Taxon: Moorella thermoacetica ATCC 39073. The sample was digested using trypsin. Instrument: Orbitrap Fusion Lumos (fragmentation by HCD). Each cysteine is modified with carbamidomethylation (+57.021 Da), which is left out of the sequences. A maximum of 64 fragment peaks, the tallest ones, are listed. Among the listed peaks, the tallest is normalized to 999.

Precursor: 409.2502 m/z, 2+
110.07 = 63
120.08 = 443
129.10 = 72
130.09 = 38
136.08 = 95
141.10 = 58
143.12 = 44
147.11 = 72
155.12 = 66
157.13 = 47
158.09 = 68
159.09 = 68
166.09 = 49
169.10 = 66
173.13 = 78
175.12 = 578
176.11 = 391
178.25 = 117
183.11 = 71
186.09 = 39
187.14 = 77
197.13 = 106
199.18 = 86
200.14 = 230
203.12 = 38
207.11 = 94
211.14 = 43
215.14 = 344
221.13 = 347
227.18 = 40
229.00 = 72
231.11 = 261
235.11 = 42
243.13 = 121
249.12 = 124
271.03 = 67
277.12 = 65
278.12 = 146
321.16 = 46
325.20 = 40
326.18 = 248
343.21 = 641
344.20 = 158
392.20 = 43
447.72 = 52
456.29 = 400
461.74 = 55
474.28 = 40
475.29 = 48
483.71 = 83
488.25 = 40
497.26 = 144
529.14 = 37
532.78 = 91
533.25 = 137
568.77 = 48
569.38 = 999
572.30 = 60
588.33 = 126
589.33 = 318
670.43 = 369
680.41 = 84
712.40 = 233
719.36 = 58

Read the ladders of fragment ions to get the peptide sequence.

The neutral mass of the precursor (m/z 409.2502, 2+) is 816.486 Da.

Take water plus a proton (19.018) as the start and read the y series from the C-terminus:
y1 175.12: +156.10 = R
y3 343.21: +168.09 = possibly A + P (order not shown)
y4 456.29: +113.08 = L/I
y5 569.38: +113.09 = L/I
y6 670.43: +101.05 = T
Last y ion to MH+: 147.06 = F

Result: FTLL[168.09 Da]R, incomplete where a mass is shown. Any L could be I.

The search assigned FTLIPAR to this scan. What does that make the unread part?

PA accounts for the 168.09 gap (calc. 168.090).
Peptide mass: 816.486 Da (calculated).

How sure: 0.99
Assigned peaks:
- 569.38: y5
- 343.21: y3
- 175.12: y1
- 120.08: Imm-F
- 456.29: y4
- 670.43: y6
- 221.13: a2
- 215.14: internal TL
- 231.11: b2-18
- 326.18: y3-17
- 344.20: b3-18
- 249.12: b2
- 197.13: internal TL-18
- 199.18: internal LI-28
- 187.14: internal TL-28
- 158.09: y1-17
- 169.10: internal PA
- 141.10: internal PA-28
- 211.14: internal IP
- 325.20: y3-18
- 227.18: internal LI